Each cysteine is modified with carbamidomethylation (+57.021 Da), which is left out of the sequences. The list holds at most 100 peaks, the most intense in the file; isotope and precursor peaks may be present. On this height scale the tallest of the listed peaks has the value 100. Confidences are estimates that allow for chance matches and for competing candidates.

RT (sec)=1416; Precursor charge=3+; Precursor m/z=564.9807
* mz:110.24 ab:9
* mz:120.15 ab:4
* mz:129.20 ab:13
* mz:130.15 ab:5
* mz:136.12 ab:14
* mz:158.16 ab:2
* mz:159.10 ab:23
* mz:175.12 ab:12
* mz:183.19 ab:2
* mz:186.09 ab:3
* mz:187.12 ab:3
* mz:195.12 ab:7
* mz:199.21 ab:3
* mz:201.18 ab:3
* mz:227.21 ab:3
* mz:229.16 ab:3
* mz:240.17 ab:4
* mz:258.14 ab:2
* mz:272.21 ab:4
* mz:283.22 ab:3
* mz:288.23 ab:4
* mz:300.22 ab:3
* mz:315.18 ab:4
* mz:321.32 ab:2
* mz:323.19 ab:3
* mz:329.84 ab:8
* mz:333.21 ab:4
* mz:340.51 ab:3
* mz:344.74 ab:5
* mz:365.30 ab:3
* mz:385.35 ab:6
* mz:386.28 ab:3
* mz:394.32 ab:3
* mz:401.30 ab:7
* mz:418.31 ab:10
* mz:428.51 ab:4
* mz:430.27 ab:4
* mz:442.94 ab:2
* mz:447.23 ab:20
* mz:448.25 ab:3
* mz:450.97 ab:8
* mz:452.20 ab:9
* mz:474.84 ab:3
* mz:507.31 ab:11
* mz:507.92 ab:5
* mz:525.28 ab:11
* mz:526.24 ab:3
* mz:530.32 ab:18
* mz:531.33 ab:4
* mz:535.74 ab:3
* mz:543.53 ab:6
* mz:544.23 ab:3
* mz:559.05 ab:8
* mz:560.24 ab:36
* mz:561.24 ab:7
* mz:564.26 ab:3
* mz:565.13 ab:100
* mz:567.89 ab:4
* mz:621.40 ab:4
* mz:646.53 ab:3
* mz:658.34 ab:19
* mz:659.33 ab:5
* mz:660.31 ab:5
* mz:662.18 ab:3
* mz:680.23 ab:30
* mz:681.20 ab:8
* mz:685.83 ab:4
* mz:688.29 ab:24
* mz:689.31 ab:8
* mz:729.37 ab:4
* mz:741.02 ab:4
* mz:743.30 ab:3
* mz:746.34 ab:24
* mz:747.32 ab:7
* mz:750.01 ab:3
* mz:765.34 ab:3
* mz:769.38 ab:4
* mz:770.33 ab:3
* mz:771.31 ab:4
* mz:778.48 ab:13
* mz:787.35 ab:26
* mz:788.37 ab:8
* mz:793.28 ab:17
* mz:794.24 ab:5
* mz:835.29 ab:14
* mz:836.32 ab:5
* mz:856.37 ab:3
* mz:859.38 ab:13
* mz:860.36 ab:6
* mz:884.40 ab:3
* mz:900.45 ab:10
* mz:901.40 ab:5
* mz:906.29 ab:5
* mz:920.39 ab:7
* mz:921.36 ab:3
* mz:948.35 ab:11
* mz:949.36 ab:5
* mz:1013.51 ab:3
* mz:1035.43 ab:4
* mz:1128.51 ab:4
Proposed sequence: HGQEIDLLEKELIR
Probability: 99%
Molecular formula: C74H125N21O24
Theoretical neutral mass: 1691.9206 Da
Precursor mass error: -0.2 ppm
Share of listed intensity explained: 35%
Bond coverage: 13 of 13
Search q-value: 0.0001
Protein: Lamin Dm0 (Lam, P08928)
Position in protein: 357-370
Protein's organism: Drosophila melanogaster
Interpreted peaks: 175.12 = y1 +R, 288.23 = y2 +I, 401.30 = y3 +L, 201.18 = y3 2+, 530.32 = y4 +E, 658.34 = y5 +K, 329.84 = y5 2+, 787.35 = y6 +E, 394.32 = y6 2+, 900.45 = y7 +L, 450.97 = y7 2+, 1013.51 = y8 +L, 507.31 = y8 2+, 1128.51 = y9 +D, 621.40 = y10 2+ +I, 685.83 = y11 2+ +E, 750.01 = y12 2+ +Q, 778.48 = y13 2+ +G, 195.12 = b2 +HG, 323.19 = b3 +Q, 452.20 = b4 +E, 283.22 = b5 2+ +I, 680.23 = b6 +D, 793.28 = b7 +L, 906.29 = b8 +L, 1035.43 = b9 +E, 662.18 = b6-H2O, 559.05 = precursor-H2O 3+, 531.33 = y4 iso1, 659.33 = y5 iso1, 681.20 = b6 iso1, 788.37 = y6 iso1, 794.24 = b7 iso1, 901.40 = y7 iso1

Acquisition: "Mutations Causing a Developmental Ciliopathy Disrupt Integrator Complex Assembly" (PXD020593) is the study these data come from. The study covers Drosophila melanogaster and Homo sapiens. Nuclear extracts, anti-FLAG agarose immunoprecipitation, S-Trap digestion with trypsin; nanoLC-MS/MS on C18 PepMap column, Orbitrap Fusion, positive mode top-speed DDA with ion-trap CID MS/MS, label free. Experimental condition: strain: S2. The protease here was trypsin. Source instrument: Orbitrap Fusion. Fragments were measured at unit resolution, so match them within 0.5 m/z.